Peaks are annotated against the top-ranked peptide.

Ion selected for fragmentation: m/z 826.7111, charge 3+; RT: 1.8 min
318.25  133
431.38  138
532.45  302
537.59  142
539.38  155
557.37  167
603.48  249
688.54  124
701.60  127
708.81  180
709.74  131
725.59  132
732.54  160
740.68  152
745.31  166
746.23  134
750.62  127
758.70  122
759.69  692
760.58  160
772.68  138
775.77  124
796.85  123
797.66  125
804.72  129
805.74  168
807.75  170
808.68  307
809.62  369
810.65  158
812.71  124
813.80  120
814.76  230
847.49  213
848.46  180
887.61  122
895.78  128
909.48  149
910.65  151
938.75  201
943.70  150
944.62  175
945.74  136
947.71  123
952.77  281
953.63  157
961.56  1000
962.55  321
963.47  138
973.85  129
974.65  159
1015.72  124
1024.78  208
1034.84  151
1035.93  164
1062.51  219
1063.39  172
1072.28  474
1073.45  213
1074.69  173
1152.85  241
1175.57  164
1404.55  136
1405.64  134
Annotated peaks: [(318.25, "y2"), (431.38, "y3"), (532.45, "y4"), (539.38, "b5-H2O"), (557.37, "b5"), (603.48, "y5"), (688.54, "b6"), (708.81, "y12^2"), (732.54, "y6"), (750.62, "b13-H2O^2"), (758.70, "y13^2"), (759.69, "b13^2"), (847.49, "y7"), (938.75, "b16^2"), (961.56, "y8"), (962.55, "y8 isotope"), (1015.72, "b18-H2O^2"), (1024.78, "b18^2"), (1062.51, "b9"), (1063.39, "b9 isotope"), (1072.28, "b19-H2O^2"), (1074.69, "y9"), (1152.85, "b20^2")]
Match: ELAGWMC(cam)DVLDNINDEATIE(me)R
Est. probability: 0.85
Also possible: other, 0.15
Modified residues: carbamidomethylation on C7 and methylation on E20 | Precursor mass error: -3.6 ppm | Bond coverage: 13 of 20 | Order taken from the database: E1-W5, C7-D8, L10-N12

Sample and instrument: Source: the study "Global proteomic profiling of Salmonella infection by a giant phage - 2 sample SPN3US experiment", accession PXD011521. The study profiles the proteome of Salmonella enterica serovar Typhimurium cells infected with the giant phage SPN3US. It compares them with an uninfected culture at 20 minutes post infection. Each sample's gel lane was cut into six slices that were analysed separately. Enzymatic digestion was performed using trypsin. The experiment used LTQ Orbitrap Velos as its mass spectrometer. MS2 resolution: low (0.5 m/z tolerance).